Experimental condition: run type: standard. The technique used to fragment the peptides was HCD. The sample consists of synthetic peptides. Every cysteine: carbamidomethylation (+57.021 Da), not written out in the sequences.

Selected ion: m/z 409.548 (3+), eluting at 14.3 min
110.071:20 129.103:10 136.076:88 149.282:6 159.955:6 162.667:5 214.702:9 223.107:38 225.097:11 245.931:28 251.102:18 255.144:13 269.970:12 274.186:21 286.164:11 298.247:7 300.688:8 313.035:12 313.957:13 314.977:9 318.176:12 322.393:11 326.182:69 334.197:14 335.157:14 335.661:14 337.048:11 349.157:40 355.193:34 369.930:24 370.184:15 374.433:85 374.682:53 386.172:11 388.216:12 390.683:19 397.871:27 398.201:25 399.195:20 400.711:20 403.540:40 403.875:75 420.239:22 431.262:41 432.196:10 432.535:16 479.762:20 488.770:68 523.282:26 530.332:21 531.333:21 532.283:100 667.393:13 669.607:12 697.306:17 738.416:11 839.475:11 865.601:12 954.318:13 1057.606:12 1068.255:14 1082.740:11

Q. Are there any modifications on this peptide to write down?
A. Nope.

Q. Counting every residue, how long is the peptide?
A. 11 residues long.

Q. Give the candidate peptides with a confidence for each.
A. YSHTAHVLNGK (99%)

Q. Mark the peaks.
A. 532.283 is y10²⁺, 136.076 is Y immonium, 403.875 is precursor-NH3³⁺, 326.182 is y9³⁺, 488.770 is y9²⁺, 431.262 is y4, 403.540 is precursor-H2O³⁺, 349.157 is b6²⁺, 223.107 is a2, 355.193 is y10³⁺, 523.282 is y10-H2O²⁺, 420.239 is y8²⁺, 530.332 is y5, 479.762 is y9-H2O²⁺, 110.071 is H immonium, 251.102 is b2, 697.306 is b6, 334.197 is y6²⁺, 667.393 is y6, 318.176 is y3, 839.475 is y8, 738.416 is y7, 225.097 is SH internal, 129.103 is y1-H2O